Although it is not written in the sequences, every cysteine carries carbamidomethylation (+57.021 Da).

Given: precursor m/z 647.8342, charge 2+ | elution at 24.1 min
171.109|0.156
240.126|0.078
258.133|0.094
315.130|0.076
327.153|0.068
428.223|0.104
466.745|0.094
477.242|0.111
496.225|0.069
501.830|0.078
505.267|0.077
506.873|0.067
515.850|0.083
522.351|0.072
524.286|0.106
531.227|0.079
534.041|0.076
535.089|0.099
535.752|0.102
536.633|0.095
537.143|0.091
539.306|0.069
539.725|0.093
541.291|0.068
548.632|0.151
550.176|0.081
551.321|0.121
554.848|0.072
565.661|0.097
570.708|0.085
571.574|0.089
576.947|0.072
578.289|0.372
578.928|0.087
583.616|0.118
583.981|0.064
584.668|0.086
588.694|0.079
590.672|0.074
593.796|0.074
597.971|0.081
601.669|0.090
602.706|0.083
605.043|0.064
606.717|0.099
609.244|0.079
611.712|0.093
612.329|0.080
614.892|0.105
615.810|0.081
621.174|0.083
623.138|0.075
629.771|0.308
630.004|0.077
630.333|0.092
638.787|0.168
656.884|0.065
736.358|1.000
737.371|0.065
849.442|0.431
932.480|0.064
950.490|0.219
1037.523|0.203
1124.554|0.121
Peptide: GLSSTLSATSQSR (confident, 99%)
Modified residues: none
Calculated mass: 1293.6525 Da
Mass error: +1.1 ppm
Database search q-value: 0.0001
From protein: Uncharacterized protein (TGME49_255160, S8F0C2)
Protein's organism: Toxoplasma gondii
Observed mass: 1293.654 Da
Residues whose order the peaks leave open: G1-L2, S7-A8, S10-R13
Interpreted peaks:
y9-H2O++: 466.745
y4+: 477.242
y5+: 578.289
y7+: 736.358
y8+: 849.442
y9-H2O+: 932.480
y9+: 950.490
y10+: 1037.523
y11+: 1124.554

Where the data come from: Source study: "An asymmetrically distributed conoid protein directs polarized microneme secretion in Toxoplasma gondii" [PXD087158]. The sample material stems from Toxoplasma gondii ME49. Proximity-labelling proteomics in Toxoplasma gondii to map protein neighbourhoods of the inner conoid. CF5-TurboID samples were compared with cytosolic TurboID controls, and N- and C-terminal ICAT TurboID fusions were compared with matching controls, with two to three biological replicates each. Sample details: extract: streptavidin enrichment of biotinylated proteins, in-gel tryptic digest. The protease used was trypsin.